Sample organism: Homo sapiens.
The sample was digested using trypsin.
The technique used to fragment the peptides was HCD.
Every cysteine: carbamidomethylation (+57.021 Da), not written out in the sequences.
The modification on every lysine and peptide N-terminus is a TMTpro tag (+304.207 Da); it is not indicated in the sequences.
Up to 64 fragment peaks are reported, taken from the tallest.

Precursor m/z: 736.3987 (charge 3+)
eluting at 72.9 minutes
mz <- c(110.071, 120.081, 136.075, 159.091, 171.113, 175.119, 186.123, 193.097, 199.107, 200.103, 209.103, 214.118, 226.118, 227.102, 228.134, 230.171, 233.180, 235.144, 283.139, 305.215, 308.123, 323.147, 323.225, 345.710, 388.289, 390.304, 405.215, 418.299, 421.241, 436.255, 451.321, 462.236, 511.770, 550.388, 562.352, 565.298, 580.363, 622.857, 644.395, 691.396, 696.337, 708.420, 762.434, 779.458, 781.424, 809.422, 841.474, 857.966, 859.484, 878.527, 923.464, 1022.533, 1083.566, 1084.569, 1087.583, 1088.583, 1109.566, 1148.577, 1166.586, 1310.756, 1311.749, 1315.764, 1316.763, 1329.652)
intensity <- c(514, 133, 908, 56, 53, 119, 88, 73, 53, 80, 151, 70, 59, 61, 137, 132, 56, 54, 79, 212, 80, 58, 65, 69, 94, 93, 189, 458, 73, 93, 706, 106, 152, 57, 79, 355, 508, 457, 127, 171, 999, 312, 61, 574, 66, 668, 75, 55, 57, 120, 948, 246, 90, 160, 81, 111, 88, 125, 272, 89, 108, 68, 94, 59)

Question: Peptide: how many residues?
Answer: It contains 14 residues.

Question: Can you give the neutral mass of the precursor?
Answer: 2206.174 Da, calculated as (m/z − 1.00728) × 3.

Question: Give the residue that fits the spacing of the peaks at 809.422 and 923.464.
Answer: The observed gap, 114.042, agrees with the residue mass of asparagine (N), 114.043.

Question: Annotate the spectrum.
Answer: 451.321 y1 +K, 580.363 y2 +E, 708.420 y3 +Q, 779.458 y4 +A, 878.527 y5 +V, 436.255 b1 +M, 565.298 b2 +E, 696.337 b3 +M, 809.422 b4 +I, 923.464 b5 +N, 1022.533 b6 +V, 1109.566 b7 +S, 1166.586 b8 +G, 1329.652 b9 +Y, 562.352 y2-H2O, 691.396 y3-NH3, 345.710 y3-H2O^2, 762.434 y4-NH3, 1148.577 b8-H2O, 781.424 a4, 171.113 VA internal, 186.123 NV-CO internal, 200.103 AQ internal, 214.118 NV internal, 228.134 IN internal, 308.123 SGY internal, 462.236 YVAQ internal, 136.075 Y immonium, 305.215 whole tag

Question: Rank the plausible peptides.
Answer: MEMINVSGYVAQEK
Assignment confidence: 0.99

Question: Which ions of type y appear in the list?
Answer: y1, y2, y3, y4 and y5.

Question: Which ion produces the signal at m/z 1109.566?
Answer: m/z 1109.566: b7, the first 7 residues (MEMINVS), charge 1+.

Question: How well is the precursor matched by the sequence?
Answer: The theoretical value, m/z 736.3947, yields a relative error of +5.4 ppm.

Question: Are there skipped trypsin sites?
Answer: It has none.